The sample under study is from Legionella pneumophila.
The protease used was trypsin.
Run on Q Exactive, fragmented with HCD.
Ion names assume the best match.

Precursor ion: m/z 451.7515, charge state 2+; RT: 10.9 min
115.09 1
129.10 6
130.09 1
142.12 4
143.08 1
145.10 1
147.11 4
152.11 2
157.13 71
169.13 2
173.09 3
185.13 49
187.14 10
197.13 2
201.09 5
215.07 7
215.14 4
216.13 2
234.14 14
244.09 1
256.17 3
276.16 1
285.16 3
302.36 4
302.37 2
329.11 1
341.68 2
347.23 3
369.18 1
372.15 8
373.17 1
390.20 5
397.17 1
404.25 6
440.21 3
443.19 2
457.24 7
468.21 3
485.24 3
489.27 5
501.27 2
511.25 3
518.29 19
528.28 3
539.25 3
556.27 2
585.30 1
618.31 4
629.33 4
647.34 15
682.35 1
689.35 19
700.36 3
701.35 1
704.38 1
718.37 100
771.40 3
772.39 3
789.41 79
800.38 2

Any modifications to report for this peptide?
Modifications to report: none.

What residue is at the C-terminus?
It is lysine (K).

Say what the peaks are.
internal AA-CO (115.09); y1-H2O (129.10); y1-NH3 (130.09); internal AA (143.08); y1 (147.11); a2 (157.13); internal AE-CO (173.09); b2 (185.13); internal AE (201.09); y2-H2O (216.13); y2 (234.14); internal EN (244.09); b3 (256.17); internal NGI (285.16); y3 (347.23); internal AENG (372.15); y4 (404.25); y5-NH3 (501.27); y5 (518.29); a6 (528.28); b6-NH3 (539.25); b6 (556.27); y6-H2O (629.33); y6 (647.34); y7-H2O (700.36); y7-NH3 (701.35); y7 (718.37); y8-H2O (771.40); y8-NH3 (772.39); y8 (789.41)

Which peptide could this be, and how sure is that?
#1 IAAENGISK, probability 99%

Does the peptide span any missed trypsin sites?
Zero.

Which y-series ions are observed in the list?
y1, y2, y3, y4, y5, y6, y7 and y8.

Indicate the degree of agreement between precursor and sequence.
Expected m/z 451.7507; deviation +1.7 ppm.